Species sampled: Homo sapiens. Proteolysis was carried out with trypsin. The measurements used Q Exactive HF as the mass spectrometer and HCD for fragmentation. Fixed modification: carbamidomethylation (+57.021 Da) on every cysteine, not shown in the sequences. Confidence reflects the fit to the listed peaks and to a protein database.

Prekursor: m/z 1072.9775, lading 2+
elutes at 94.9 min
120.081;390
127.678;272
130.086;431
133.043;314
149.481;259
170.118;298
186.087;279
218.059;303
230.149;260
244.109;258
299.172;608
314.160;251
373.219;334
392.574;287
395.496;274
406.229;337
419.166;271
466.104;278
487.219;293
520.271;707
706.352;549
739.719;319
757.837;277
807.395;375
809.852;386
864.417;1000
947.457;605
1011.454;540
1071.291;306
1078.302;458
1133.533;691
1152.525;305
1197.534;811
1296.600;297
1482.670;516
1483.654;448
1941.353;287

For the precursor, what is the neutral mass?
Taking the proton mass 1.00728 off the m/z and then multiplying by 2 gives 2143.940 Da.

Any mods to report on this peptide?
Modified: yes (oxidation on M11).

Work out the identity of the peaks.
y4 406.229 | y5 +N 520.271 | y6 +W 706.352 | y7 +T 807.395 | y8 +G 864.417 | y9 +M[Oxidation] 1011.454 | y10 +W 1197.534 | y11 +V 1296.600 | y13 +GE 1482.670 | b3 +LGQ 299.172 | y1-NH3 130.086 | y2-H2O 230.149 | y9-CH4SO 947.457 | y10-CH4SO 1133.533 | int(GQ) 186.087 | int(GC) 218.059 | Imm-F 120.081 | Imm-C(cam) 133.043

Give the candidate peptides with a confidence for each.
{"LGQGCFGEVWM[Oxidation]GTWNGTTK": "near certain, 99%"}